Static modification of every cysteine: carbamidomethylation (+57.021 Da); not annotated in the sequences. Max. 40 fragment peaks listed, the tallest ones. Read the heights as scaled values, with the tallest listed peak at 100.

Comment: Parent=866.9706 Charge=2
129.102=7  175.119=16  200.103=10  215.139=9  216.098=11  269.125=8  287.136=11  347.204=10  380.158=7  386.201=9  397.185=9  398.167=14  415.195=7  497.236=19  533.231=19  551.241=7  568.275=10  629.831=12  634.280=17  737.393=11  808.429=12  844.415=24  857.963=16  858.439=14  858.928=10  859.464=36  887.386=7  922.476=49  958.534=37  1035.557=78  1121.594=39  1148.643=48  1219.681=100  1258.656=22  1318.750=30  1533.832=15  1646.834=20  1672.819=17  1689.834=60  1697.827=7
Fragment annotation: y1 (175.119), y3 (347.204), y6 (737.393), y7 (808.429), y8 (922.476), y9 (1035.557), y10 (1148.643), y11 (1219.681), y12 (1318.750), y14 (1533.832), b2 (200.103), b3 (287.136), b4 (415.195), b3-H2O (269.125), b4-H2O (397.185), b4-NH3 (398.167), b5-NH3 (497.236), b6-NH3 (568.275), precursor-H2O++ (857.963), int(SQ) (216.098)
Proposed peptides:
* QASQVAILNANYIATR (firm)
Mods: none
Precursor error: -0.1 ppm
Bonds covered: 11 of 15
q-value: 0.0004
Organism: Enterobacter cloacae

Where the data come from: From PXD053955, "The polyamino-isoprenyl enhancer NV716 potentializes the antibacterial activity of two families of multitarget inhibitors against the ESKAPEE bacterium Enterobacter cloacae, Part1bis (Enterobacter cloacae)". The sample originates from Enterobacter cloacae. Sample details: strain: ATCC 23355; material: cell lysate; extract: streptavidin enrichment of click-labelled proteins. Protease used: trypsin. Instrument | Q Exactive Plus. Fragment peaks have been charge-reduced to 1+ wherever their charge could be determined.